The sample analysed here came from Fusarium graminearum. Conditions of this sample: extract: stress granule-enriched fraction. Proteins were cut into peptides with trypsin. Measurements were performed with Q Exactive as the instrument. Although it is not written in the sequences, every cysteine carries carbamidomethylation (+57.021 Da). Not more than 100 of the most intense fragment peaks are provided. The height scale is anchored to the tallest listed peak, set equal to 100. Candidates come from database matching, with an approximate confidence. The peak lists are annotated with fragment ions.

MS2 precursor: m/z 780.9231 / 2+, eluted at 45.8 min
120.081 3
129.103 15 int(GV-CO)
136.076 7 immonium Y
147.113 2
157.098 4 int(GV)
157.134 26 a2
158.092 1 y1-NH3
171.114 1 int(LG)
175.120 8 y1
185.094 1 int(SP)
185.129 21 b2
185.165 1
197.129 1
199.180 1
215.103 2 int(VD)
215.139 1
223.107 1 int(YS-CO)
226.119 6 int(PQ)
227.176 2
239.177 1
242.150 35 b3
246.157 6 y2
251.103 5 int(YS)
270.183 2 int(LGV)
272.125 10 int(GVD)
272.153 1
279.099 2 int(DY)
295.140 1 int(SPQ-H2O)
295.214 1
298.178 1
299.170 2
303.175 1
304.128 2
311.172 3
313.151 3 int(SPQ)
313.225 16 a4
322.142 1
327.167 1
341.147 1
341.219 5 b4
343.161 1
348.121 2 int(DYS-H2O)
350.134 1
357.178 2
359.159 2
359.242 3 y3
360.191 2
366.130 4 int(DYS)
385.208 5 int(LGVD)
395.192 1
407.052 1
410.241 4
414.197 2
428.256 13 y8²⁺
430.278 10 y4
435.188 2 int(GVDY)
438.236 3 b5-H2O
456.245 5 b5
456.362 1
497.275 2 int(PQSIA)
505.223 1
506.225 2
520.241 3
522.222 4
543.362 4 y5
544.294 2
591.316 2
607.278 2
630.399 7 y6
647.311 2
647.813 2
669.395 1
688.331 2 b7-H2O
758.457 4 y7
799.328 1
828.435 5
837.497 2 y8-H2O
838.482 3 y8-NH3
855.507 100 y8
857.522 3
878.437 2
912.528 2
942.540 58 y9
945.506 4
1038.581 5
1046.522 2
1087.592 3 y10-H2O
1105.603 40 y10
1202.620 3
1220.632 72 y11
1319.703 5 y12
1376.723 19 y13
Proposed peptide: ALGVDYSPQSIALAR, very high, 99%
PTMs: none
Molecular formula: C69H113N19O22
Calculated monoisotopic mass: 1559.8308 Da
Matched intensity: 85%
Cleavages seen: 13 of 14
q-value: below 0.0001
Neutral mass: 1559.832 Da
Residues the ladder does not order: A1-L2